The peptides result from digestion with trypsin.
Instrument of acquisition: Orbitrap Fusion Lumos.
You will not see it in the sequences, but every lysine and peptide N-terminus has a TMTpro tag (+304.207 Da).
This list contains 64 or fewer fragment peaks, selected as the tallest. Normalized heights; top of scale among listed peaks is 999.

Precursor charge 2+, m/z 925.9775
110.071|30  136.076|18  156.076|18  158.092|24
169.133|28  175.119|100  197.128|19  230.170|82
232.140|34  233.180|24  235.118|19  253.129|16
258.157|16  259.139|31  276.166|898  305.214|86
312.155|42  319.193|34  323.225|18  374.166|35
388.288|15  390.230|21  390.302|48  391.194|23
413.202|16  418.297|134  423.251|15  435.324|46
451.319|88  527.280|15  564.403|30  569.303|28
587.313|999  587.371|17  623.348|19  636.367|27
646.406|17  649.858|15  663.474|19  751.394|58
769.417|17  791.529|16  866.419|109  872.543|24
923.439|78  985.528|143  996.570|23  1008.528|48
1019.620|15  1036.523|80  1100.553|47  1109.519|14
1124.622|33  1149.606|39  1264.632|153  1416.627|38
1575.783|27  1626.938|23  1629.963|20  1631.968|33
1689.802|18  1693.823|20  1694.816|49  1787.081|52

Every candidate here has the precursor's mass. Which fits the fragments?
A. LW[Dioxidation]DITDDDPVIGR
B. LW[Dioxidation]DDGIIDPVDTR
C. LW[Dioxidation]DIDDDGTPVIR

Choose B, LW[Dioxidation]DDGIIDPVDTR.

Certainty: 90%
Interpreted peaks:
| m/z | ion |
|---|---|
| 158.092 | y1-NH3 |
| 169.133 | int. PV-CO |
| 175.119 | y1 |
| 197.128 | int. PV |
| 258.157 | y2-H2O |
| 259.139 | y2-NH3 |
| 276.166 | y2 |
| 305.214 | tag ion |
| 312.155 | int. DPV |
| 374.166 | y3-NH3 |
| 390.302 | a1 |
| 391.194 | y3 |
| 413.202 | int. PVDT |
| 418.297 | b1 |
| 569.303 | y5-H2O |
| 587.313 | y5 |
| 636.367 | b2 |
| 751.394 | b3 |
| 866.419 | b4 |
| 923.439 | b5 |
| 985.528 | y9 |
| 1008.528 | a6 |
| 1036.523 | b6 |
| 1100.553 | y10 |
| 1149.606 | b7 |
| 1264.632 | b8 |
| 1416.627 | y12-NH3 |
| 1575.783 | b11 |